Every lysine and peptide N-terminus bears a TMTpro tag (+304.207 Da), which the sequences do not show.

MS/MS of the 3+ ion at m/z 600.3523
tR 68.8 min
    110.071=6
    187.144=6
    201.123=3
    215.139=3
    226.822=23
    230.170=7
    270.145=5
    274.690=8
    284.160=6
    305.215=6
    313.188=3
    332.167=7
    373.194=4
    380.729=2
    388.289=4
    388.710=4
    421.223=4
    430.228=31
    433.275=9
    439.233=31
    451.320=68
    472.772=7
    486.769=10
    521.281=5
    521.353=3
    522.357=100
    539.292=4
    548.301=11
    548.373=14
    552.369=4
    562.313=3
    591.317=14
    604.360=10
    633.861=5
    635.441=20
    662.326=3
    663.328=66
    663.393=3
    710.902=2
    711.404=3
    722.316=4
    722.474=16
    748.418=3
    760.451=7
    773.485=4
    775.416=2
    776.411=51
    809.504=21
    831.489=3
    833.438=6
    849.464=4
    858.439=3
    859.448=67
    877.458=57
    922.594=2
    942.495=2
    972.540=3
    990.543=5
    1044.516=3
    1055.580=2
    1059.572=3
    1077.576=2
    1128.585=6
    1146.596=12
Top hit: QDDLTISSLAK, 99%
Chemical formula: C66[13C]14H137N15[15N]4O26; Calculated monoisotopic mass: 1798.0333 Da; Mass error: +1.0 ppm; Bond coverage: 10 of 10; Measured neutral mass: 1798.035 Da
Peak assignments:
    110.071=6 = unknown
    187.144=6 = int(LT-CO)
    201.123=3 = int(IS)
    215.139=3 = int(LT)
    226.822=23 = unknown
    230.170=7 = unknown
    270.145=5 = unknown
    274.690=8 = unknown
    284.160=6 = unknown
    305.215=6 = intact tag
    313.188=3 = unknown
    332.167=7 = unknown
    373.194=4 = unknown
    380.729=2 = unknown
    388.289=4 = unknown
    388.710=4 = unknown
    421.223=4 = unknown
    430.228=31 = unknown
    433.275=9 = b1
    439.233=31 = unknown
    451.320=68 = y1
    472.772=7 = unknown
    486.769=10 = unknown
    521.281=5 = unknown
    521.353=3 = unknown
    522.357=100 = y2
    539.292=4 = unknown
    548.301=11 = b2
    548.373=14 = unknown
    552.369=4 = unknown
    562.313=3 = unknown
    591.317=14 = unknown
    604.360=10 = unknown
    633.861=5 = unknown
    635.441=20 = y3
    662.326=3 = unknown
    663.328=66 = b3
    663.393=3 = unknown
    710.902=2 = unknown
    711.404=3 = unknown
    722.316=4 = unknown
    722.474=16 = y4
    748.418=3 = a4
    760.451=7 = unknown
    773.485=4 = unknown
    775.416=2 = unknown
    776.411=51 = b4
    809.504=21 = y5
    831.489=3 = unknown
    833.438=6 = unknown
    849.464=4 = a5
    858.439=3 = unknown
    859.448=67 = b5-H2O
    877.458=57 = b5
    922.594=2 = y6
    942.495=2 = unknown
    972.540=3 = b6-H2O
    990.543=5 = b6
    1044.516=3 = unknown
    1055.580=2 = unknown
    1059.572=3 = b7-H2O
    1077.576=2 = b7
    1128.585=6 = unknown
    1146.596=12 = b8-H2O

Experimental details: The digestion used trypsin. Source instrument: Orbitrap Fusion Lumos.